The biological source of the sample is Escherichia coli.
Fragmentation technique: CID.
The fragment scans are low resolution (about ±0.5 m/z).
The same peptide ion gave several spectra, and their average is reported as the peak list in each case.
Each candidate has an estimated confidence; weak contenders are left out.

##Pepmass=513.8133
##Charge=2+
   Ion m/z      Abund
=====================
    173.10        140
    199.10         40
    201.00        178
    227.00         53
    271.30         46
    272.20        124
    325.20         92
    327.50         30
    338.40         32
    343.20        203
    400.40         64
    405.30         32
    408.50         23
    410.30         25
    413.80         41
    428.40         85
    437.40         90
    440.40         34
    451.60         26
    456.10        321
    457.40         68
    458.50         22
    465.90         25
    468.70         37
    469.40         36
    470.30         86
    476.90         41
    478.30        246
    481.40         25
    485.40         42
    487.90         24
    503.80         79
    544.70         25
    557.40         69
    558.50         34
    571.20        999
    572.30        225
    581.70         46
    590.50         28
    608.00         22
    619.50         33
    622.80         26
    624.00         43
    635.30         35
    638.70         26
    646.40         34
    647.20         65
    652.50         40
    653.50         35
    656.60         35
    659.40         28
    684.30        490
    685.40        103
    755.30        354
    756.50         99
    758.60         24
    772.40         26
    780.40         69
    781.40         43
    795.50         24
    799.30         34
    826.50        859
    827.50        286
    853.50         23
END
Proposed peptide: SLAAIPVEVK
Confidence in the match: 99%
Also possible: none in contention
PTMs: none
Chemical formula: C47H83N11O14
Explained intensity: 67%
From protein: Bacteriophage adsorption protein A (nfrA, P31600)
Protein positions: 120-129
Taxon: Escherichia coli
Residues the ladder does not order: P6-K10
Ion assignments: 571.20 y5; 684.30 y6; 755.30 y7; 826.50 y8; 470.30 y9++; 201.00 b2; 272.20 b3; 343.20 b4; 456.10 b5; 325.20 b4-H2O; 173.10 a2; 572.30 y5 iso1; 685.40 y6 iso1; 827.50 y8 iso1